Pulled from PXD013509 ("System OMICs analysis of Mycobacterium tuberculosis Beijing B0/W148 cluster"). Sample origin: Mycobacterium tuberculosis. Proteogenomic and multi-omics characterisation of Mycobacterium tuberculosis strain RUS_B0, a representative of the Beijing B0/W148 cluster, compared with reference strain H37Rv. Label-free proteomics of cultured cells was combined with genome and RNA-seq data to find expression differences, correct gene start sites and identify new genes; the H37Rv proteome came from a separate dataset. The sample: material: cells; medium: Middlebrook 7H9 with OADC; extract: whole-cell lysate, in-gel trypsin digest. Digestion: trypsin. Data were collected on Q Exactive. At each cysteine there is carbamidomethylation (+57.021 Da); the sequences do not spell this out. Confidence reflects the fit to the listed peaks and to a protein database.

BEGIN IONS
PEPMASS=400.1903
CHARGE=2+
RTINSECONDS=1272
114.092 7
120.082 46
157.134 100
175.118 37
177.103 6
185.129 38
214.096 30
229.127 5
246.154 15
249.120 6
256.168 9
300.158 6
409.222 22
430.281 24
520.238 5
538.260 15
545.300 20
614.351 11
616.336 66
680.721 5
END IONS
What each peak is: 120.082 imm F | 175.118 y1 | 229.127 y2-NH3 | 246.154 y2 | 409.222 y3 | 538.260 y4
Call: GGFEYAR
ID confidence: 99%
Modified residues: none; Precursor mass error: -0.0 ppm; Intensity explained: 30%; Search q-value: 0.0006; Precursor neutral mass: 798.366 Da; Residues the ladder does not order: G1-F3